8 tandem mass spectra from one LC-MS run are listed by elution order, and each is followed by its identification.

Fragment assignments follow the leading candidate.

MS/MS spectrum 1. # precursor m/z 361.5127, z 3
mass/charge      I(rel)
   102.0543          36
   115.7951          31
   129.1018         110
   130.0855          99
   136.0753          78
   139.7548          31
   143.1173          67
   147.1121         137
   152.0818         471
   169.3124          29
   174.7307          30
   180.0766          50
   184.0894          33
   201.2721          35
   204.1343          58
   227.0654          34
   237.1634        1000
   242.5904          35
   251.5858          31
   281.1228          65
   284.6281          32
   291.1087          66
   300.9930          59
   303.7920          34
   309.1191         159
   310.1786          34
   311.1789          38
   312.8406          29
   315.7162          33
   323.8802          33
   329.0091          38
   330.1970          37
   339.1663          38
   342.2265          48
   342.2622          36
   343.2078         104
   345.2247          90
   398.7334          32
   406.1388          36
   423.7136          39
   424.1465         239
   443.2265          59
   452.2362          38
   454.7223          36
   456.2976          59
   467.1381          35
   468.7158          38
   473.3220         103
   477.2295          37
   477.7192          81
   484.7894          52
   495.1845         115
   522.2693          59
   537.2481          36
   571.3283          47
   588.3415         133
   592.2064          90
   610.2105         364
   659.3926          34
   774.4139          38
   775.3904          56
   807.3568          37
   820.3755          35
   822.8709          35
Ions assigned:
  147.1121 y1
  204.1343 y2
  473.3220 y4
  237.1634 y4^2+
  588.3415 y5
  659.3926 y6
  330.1970 y6^2+
  774.4139 y7
  452.2362 y8^2+
  180.0766 b1
  309.1191 b2
  424.1465 b3
  495.1845 b4
  610.2105 b5
  468.7158 b8^2+
  129.1018 y1-H2O
  130.0855 y1-NH3
  342.2265 y3-H2O
  343.2078 y3-NH3
  456.2976 y4-NH3
  571.3283 y5-NH3
  443.2265 y8-H2O^2+
  291.1087 b2-H2O
  406.1388 b3-H2O
  592.2064 b5-H2O
  152.0818 a1
  281.1228 a2
  102.0543 immonium E
Candidate peptides:
1) [Acetyl]-HEDADIRGK (confidence 0.99)
Modifications: acetylation on the N-terminus
Molecular formula: C44H71N15O17
Theoretical neutral mass: 1081.5152 Da
Intensity explained: 72%
Residues the ladder does not order: I6-R7

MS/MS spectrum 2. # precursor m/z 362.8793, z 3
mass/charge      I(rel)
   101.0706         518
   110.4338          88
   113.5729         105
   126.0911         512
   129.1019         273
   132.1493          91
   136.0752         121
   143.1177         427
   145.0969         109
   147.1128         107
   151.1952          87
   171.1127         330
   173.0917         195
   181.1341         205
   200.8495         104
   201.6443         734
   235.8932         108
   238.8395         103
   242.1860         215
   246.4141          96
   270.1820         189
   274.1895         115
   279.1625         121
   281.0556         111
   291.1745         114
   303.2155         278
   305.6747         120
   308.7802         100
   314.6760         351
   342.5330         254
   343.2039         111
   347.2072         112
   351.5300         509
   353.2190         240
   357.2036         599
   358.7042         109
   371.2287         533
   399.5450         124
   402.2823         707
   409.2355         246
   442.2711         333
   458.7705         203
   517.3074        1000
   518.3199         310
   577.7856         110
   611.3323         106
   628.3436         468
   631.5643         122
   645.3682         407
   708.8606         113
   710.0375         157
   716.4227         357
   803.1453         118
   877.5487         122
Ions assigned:
  147.1128 y1
  303.2155 y2
  402.2823 y3
  201.6443 y3^2+
  517.3074 y4
  645.3682 y5
  358.7042 y6^2+
  409.2355 y7^2+
  458.7705 y8^2+
  171.1127 b1
  270.1820 b2
  371.2287 b3
  442.2711 b4
  129.1019 y1-H2O
  628.3436 y5-NH3
  314.6760 y5-NH3^2+
  353.2190 b3-H2O
  143.1177 a1
  242.1860 a2
  357.2036 precursor-NH3^3+
  145.0969 TA-CO internal
  173.0917 TA internal
  101.0706 immonium Q
Candidate peptides:
1) [Acetyl]-KVTAQDVRK (confidence 0.99)
Modifications: acetylation on the N-terminus
Molecular formula: C46H83N15O15
Theoretical neutral mass: 1085.6193 Da
Intensity explained: 64%
Residues the ladder does not order: none

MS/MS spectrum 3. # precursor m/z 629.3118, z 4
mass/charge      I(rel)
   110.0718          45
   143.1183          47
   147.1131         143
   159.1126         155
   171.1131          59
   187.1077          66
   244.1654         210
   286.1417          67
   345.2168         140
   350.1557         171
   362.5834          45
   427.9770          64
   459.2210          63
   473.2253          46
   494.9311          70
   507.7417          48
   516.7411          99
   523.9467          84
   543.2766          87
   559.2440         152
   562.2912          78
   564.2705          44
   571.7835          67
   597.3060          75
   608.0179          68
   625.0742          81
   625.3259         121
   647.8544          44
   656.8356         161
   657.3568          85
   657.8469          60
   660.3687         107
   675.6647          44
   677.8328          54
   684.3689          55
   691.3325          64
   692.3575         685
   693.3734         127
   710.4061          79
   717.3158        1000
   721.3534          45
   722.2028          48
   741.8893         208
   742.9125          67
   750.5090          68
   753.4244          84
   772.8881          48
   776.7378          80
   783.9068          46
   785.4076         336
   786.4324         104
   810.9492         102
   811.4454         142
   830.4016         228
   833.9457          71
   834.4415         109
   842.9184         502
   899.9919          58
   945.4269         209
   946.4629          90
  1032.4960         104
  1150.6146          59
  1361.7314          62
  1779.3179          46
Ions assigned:
  147.1131 y1
  244.1654 y2
  345.2168 y3
  656.8356 y11^2+
  692.3575 y12^2+
  741.8893 y13^2+
  494.9311 y13^3+
  785.4076 y14^2+
  523.9467 y14^3+
  842.9184 y15^2+
  562.2912 y15^3+
  559.2440 b5
  717.3158 b7
  830.4016 b8
  945.4269 b9
  473.2253 b9^2+
  516.7411 b10^2+
  597.3060 y10-H2O^2+
  350.1557 b7-H2O^2+
  721.3534 b14-H2O^2+
  143.1183 GL-CO internal
  159.1126 SV-CO internal
  171.1131 GL internal
  187.1077 SV internal
  286.1417 GLD internal
  110.0718 immonium H
Candidate peptides:
1) ARSEDTGLDSVATRTPM[Oxidation]EHVTPK (confidence 0.90)
Modifications: oxidation on M17
Molecular formula: C103H172N32O39S
Theoretical neutral mass: 2513.2180 Da
Intensity explained: 64%
Residues the ladder does not order: A1-D5, T6-G7, T13-V20

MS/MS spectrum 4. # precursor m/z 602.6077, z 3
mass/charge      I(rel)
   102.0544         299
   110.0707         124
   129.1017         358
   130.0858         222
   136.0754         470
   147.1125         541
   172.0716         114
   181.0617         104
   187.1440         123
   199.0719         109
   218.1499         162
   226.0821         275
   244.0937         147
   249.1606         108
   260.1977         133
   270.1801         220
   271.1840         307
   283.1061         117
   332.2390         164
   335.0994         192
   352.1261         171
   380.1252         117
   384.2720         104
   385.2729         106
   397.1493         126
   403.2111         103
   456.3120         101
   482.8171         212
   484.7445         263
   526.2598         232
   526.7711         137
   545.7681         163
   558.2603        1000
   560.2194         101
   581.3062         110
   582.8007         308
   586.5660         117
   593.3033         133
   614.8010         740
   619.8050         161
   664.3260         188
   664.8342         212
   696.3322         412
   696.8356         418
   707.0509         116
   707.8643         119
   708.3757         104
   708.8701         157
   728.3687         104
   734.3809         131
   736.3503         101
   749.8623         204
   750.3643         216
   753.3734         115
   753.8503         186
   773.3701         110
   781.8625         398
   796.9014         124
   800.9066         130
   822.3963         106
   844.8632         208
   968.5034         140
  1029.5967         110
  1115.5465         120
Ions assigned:
  147.1125 y1
  734.3809 y7
  403.2111 y8^2+
  484.7445 y9^2+
  558.2603 y10^2+
  614.8010 y11^2+
  696.3322 y12^2+
  781.8625 y14^2+
  244.0937 b2
  129.1017 y1-H2O
  130.0858 y1-NH3
  526.2598 y10-CH4SO^2+
  582.8007 y11-CH4SO^2+
  749.8623 y14-CH4SO^2+
  226.0821 b2-H2O
  283.1061 b3-H2O
  397.1493 b4-H2O
  102.0544 a1
  172.0716 NG internal
  136.0754 immonium Y
  696.8356 y12^2+ isotope
  750.3643 y14-CH4SO^2+ isotope
Candidate peptides:
1) ENGNYIM[Oxidation]YARATSGDK (confidence 0.99)
Modifications: oxidation on M7
Molecular formula: C75H116N22O28S
Theoretical neutral mass: 1804.8050 Da
Intensity explained: 54%
Residues the ladder does not order: E1-N2, G3-N4, R10-D15

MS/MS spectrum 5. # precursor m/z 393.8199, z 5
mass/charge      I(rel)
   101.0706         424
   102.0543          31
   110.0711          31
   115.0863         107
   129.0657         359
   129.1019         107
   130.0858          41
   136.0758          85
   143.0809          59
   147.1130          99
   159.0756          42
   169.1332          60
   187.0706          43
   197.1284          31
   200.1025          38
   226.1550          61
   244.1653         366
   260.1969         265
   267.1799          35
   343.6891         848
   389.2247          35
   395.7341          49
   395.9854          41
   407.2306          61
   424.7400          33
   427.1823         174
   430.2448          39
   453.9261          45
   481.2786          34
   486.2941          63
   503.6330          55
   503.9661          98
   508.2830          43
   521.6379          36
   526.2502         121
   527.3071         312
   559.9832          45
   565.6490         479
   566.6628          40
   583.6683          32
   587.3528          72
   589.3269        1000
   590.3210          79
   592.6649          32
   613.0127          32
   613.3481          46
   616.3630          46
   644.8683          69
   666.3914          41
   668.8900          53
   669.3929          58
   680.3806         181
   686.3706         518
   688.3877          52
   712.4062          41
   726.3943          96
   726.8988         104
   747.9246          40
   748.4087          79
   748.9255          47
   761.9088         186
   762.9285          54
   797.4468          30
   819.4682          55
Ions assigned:
  147.1130 y1
  244.1653 y2
  407.2306 y3
  503.6330 y12^3+
  527.3071 y13^3+
  565.6490 y14^3+
  589.3269 y15^3+
  613.0127 y16^3+
  129.0657 b2
  200.1025 b3
  129.1019 y1-H2O
  130.0858 y1-NH3
  226.1550 y2-H2O
  101.0706 a2
  115.0863 AA-CO internal
  143.0809 AA internal
  159.0756 AD-CO internal
  187.0706 AD internal
  102.0543 immonium E
  110.0711 immonium H
  136.0758 immonium Y
  503.9661 y12^3+ isotope
  613.3481 y16^3+ isotope
Candidate peptides:
1) AGAADAPLRLRSIHEYPK (confidence 0.90)
Modifications: none
Molecular formula: C87H141N27O25
Theoretical neutral mass: 1964.0592 Da
Intensity explained: 50%
Residues the ladder does not order: A1-G2, P7-E15

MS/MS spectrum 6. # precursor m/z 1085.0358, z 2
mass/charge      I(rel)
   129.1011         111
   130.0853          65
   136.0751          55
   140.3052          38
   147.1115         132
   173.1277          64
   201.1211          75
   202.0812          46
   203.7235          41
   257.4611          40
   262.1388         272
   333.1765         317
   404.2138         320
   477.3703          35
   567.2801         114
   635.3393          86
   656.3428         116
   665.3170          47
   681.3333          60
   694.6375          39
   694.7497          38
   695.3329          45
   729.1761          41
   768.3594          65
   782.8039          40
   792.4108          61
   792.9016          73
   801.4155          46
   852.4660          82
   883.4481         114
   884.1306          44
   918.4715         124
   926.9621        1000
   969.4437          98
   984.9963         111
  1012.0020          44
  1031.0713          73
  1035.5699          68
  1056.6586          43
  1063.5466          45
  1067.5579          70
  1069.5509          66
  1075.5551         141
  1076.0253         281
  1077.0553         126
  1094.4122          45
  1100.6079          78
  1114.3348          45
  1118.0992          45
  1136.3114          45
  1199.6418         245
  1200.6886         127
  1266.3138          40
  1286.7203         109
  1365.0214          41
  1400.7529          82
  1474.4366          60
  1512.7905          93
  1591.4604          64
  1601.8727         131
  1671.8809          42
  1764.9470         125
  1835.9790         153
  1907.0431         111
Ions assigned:
  147.1115 y1
  262.1388 y2
  333.1765 y3
  404.2138 y4
  567.2801 y5
  681.3333 y6
  768.3594 y7
  969.4437 y9
  926.9621 y17^2+
  201.1211 b2
  656.3428 b6
  852.4660 b8
  1199.6418 b11
  801.4155 b15^2+
  129.1011 y1-H2O
  130.0853 y1-NH3
  635.3393 b12-NH3^2+
  792.9016 b15-NH3^2+
  173.1277 a2
  1076.0253 precursor-NH3^2+
  202.0812 SN internal
  136.0751 immonium Y
Candidate peptides:
1) SLDPSRPVTFVSNSNYAADK picked at isotope +1 (confidence 0.90)
Modifications: none
Molecular formula: C94H146N26O33
Theoretical neutral mass: 2167.0546 Da
Intensity explained: 56%
Residues the ladder does not order: S1-L2, P4-R6, P7-V8, T9-V11, S12-N13

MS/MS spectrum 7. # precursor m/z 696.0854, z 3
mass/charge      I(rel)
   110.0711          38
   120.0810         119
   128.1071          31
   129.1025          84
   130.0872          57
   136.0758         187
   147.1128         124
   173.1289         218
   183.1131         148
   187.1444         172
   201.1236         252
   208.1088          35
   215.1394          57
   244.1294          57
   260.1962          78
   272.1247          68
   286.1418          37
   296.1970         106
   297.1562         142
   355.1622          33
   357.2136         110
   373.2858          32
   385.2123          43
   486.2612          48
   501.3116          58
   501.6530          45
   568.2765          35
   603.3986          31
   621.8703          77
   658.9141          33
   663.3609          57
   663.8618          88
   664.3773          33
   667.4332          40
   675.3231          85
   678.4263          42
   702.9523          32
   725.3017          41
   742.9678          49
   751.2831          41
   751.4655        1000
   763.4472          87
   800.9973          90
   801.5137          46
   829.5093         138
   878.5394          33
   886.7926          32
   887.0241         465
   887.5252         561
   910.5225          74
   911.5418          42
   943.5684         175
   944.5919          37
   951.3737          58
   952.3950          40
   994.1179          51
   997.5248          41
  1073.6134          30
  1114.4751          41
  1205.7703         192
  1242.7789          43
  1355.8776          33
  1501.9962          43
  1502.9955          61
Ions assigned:
  147.1128 y1
  260.1962 y2
  373.2858 y3
  187.1444 y3^2+
  1205.7703 y11
  603.3986 y11^2+
  751.4655 y14^2+
  800.9973 y15^2+
  829.5093 y16^2+
  887.0241 y17^2+
  943.5684 y18^2+
  201.1236 b2
  486.2612 b5
  129.1025 y1-H2O
  130.0872 y1-NH3
  658.9141 y12-NH3^2+
  183.1131 b2-H2O
  296.1970 b3-H2O
  664.3773 b7-H2O
  1073.6134 b11-H2O
  173.1289 a2
  215.1394 TL internal
  272.1247 N[Deamidated]GV internal
  286.1418 LN[Deamidated]G internal
  297.1562 PAQ internal
  887.5252 y17^2+ isotope
Candidate peptides:
1) VTLN[Deamidated]GVPAQPLGPRAQLLLK (confidence 0.90)
Modifications: deamidation on N4
Molecular formula: C95H164N26O26
Theoretical neutral mass: 2085.2310 Da
Intensity explained: 67%
Residues the ladder does not order: V1-T2, P7-Q9, P10-L17

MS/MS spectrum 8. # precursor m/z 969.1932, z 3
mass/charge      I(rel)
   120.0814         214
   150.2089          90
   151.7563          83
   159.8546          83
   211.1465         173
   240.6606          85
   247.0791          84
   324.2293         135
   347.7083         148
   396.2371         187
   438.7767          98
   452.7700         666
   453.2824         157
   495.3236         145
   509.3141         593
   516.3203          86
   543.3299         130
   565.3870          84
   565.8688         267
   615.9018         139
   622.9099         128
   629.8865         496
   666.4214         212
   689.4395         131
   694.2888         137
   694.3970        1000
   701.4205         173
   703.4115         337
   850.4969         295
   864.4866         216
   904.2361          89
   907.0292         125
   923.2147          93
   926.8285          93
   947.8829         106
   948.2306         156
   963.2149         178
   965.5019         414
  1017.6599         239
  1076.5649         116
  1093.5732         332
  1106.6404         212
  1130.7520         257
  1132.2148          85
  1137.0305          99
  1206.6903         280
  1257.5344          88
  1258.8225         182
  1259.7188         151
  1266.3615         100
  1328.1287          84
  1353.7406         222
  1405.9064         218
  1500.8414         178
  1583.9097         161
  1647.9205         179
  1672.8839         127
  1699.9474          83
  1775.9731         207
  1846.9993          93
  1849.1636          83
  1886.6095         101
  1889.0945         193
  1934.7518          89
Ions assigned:
  516.3203 y4
  965.5019 y8
  1093.5732 y9
  694.3970 b6
  347.7083 b6^2+
  396.2371 b7^2+
  452.7700 b8^2+
  509.3141 b9^2+
  629.8865 b11^2+
  703.4115 b12^2+
  1699.9474 b14
  907.0292 b15^2+
  324.2293 IPL internal
  120.0814 immonium F
Candidate peptides:
1) RISSHIPLIIQFFM[Oxidation]LQTYGQQLQK (confidence 0.90)
Modifications: oxidation on M14
Molecular formula: C134H213N35O35S
Theoretical neutral mass: 2904.5684 Da
Intensity explained: 40%
Residues the ladder does not order: R1-I6, I10-Q11, F13-M14, T17-Q20, Q21-K24

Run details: The biological material was derived from Homo sapiens. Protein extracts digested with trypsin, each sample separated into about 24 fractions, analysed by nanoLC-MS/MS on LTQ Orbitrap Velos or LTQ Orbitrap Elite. The peptides result from digestion with trypsin. Fragmentation was carried out by HCD.